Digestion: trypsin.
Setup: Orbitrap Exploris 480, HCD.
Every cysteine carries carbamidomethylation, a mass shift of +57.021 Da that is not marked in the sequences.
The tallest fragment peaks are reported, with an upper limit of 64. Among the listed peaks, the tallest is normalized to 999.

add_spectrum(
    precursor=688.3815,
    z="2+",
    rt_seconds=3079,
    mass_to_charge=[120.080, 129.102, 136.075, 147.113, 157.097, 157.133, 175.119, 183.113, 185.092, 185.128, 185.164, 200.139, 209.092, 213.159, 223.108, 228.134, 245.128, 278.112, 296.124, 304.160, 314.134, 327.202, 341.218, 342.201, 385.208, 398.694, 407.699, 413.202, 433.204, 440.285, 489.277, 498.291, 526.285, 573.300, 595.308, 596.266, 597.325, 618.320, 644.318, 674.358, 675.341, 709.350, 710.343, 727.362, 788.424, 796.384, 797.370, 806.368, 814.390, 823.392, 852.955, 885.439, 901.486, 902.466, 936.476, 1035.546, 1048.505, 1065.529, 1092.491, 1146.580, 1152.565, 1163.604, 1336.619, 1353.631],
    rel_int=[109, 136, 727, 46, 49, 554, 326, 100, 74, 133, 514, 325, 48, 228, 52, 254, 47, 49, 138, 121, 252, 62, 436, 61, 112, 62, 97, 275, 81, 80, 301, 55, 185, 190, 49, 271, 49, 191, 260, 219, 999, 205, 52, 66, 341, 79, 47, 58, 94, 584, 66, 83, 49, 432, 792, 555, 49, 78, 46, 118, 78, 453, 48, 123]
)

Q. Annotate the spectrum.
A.
immonium Y 136.075
y1 175.119
a2 185.164
int. VQ-CO 200.139
b2 213.159
int. VQ 228.134
y2 304.160
int. VQV 327.202
b3 341.218
y3 433.204
b4 440.285
y9-H2O^2 573.300
y4 596.266
y5 709.350
y6-NH3 806.368
y6 823.392
y7 936.476
y8 1035.546
y9-NH3 1146.580
y9 1163.604

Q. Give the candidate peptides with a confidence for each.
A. LVQVLNIYEER, probability 99%

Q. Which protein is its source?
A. glutathione transferase (LOC100819783, K7KBB0, Glycine max), residues 139 to 149; number of other genes with the same peptide: 2.